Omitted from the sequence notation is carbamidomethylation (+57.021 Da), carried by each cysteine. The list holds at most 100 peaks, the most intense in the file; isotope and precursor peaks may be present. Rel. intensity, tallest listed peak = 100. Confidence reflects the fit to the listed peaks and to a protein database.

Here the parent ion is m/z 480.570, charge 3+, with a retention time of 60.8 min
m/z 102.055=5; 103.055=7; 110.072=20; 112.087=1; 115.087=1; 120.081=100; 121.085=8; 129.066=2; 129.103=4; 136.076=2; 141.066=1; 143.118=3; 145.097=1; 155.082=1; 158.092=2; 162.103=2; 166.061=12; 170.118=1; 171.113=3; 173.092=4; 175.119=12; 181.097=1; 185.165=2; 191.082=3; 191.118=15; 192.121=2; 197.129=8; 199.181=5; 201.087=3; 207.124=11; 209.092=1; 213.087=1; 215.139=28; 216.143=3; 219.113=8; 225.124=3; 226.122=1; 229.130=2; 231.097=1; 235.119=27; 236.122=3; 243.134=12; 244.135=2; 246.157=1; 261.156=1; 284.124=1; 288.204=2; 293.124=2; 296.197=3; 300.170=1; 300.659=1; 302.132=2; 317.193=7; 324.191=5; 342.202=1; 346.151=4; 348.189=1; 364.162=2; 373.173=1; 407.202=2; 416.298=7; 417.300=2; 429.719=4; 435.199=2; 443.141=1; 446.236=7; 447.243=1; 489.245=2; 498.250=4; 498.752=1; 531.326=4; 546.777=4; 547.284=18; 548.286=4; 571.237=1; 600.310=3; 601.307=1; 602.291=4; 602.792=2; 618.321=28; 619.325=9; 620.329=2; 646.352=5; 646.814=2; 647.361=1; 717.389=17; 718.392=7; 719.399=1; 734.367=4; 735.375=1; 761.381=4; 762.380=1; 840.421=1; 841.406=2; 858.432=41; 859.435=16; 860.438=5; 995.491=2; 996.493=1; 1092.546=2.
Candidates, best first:
  FAEPHPDDDKIR: high
Chemical formula: C63H94N18O21
Intensity explained: 59%
Species: Bordetella bronchiseptica
Observed mass: 1438.688 Da
Annotated peaks:
175.119: y1
288.204: y2
416.298: y3
531.326: y4
646.352: y5
761.381: y6
858.432: y7
429.719: y7^2
995.491: y8
498.250: y8^2
1092.546: y9
546.777: y9^2
646.814: y11^2
219.113: b2
158.092: y1-NH3
840.421: y7-H2O
841.406: y7-NH3
489.245: y8-H2O^2
602.291: y10-H2O^2
191.118: a2
173.092: internal-AE-CO
201.087: internal-AE
207.124: internal-PH-CO
213.087: internal-PD
235.119: internal-PH
346.151: internal-EPH-H2O
364.162: internal-EPH
435.199: internal-AEPH
443.141: internal-PDDD
571.237: internal-PDDDK
102.055: E immonium
110.072: H immonium
112.087: R-NH3 immonium
120.081: F immonium
121.085: F immonium isotope
192.121: a2 isotope
236.122: internal-PH isotope
417.300: y3 isotope
498.752: y8^2 isotope
602.792: y10-H2O^2 isotope
647.361: y5 isotope
762.380: y6 isotope
859.435: y7 isotope
860.438: y7 2nd isotope
996.493: y8 isotope
Probably co-isolated: ELVATEAAR/2 at m/z 480.26, with b2 243.134, y2 246.157, y3 317.193, b3 342.202, y4 446.236, y5 547.284, y6 618.321, y7 717.389

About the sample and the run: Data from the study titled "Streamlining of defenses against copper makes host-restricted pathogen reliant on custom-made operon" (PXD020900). Taxonomy: Bordetella bronchiseptica. The sample: material: cells; medium: Stainer-Scholte medium. The proteins underwent trypsin digestion. These spectra were measured on Q Exactive.